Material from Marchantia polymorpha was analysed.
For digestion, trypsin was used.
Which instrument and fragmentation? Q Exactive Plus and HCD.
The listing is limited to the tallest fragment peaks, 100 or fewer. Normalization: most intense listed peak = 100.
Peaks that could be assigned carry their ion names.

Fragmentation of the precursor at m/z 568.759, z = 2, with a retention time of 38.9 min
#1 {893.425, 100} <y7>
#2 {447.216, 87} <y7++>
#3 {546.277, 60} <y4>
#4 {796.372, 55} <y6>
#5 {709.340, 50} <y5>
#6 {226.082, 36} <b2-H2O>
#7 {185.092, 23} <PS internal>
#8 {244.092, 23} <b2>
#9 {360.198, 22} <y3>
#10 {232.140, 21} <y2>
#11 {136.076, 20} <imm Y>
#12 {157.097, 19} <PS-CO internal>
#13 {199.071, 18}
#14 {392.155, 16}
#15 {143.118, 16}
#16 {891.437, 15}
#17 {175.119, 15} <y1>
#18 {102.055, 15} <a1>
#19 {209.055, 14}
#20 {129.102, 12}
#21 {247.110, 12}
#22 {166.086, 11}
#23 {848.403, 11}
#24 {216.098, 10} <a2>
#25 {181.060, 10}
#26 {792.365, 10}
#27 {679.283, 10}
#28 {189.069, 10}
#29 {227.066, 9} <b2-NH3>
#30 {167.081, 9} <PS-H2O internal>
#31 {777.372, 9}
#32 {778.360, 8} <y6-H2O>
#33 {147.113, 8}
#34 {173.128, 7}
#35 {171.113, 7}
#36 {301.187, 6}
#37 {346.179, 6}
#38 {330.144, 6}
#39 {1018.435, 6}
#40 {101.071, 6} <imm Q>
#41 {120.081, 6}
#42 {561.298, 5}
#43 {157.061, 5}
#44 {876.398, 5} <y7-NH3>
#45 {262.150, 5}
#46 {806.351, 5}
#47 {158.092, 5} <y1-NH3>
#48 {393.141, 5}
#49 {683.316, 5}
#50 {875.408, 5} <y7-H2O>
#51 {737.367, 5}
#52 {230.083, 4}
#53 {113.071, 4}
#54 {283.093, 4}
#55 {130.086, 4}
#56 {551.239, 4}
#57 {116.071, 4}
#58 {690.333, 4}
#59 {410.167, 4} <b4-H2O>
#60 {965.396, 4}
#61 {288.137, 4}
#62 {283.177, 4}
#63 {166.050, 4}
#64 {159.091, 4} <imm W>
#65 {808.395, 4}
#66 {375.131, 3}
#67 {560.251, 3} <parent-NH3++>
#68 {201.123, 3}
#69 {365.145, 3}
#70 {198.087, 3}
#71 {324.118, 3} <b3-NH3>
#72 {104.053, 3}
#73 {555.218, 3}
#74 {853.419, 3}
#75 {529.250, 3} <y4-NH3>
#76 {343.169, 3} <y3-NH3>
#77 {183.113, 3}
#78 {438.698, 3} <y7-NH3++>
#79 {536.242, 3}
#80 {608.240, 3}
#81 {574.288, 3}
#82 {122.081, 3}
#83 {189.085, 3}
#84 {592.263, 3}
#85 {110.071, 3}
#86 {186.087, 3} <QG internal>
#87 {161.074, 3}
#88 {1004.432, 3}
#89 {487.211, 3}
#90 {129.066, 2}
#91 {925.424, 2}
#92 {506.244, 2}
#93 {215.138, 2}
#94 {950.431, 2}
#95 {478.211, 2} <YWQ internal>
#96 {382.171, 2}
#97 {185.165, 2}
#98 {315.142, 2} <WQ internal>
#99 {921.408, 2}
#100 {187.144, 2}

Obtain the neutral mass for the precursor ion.
The neutral mass is 1135.503 Da, from (m/z − 1.00728) × 2.

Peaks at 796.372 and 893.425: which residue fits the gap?
It works out to 97.053, which fits proline (P) (residue mass 97.053).

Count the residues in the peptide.
Number of residues: 9.

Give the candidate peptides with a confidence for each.
1. ENPSYWQGR | 99%

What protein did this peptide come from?
Tryptophan synthase beta chain-like PALP domain-containing protein (Mp_4g02950, A0AAF6B5P7), residues 439 to 447; the same sequence is also encoded elsewhere (other genes: 1).

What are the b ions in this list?
b2.